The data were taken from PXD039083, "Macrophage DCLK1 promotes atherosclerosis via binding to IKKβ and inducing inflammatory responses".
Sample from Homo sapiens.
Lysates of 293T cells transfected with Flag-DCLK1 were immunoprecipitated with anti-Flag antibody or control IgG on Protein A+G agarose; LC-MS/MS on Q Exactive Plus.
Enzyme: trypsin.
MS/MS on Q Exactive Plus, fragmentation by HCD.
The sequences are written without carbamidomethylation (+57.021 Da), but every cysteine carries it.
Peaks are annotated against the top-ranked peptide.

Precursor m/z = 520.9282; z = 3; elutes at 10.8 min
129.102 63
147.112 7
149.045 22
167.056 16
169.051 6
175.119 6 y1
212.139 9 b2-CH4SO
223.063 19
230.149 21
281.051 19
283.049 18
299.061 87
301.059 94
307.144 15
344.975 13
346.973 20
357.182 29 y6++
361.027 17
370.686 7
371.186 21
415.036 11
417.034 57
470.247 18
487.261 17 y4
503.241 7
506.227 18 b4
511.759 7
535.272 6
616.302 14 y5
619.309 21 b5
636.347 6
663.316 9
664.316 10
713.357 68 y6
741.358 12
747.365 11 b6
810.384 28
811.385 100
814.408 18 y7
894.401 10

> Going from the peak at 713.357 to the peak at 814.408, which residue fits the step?
The two peaks differ by 101.051; this matches threonine (T), residue mass 101.048.

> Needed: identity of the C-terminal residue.
Arginine [R].

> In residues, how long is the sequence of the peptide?
Length: 13 residues.

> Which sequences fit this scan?
KM[Oxidation]TEIQTPENTPR
How sure: secure, 98%

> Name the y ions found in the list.
y1, y4, y5, y6 and y7.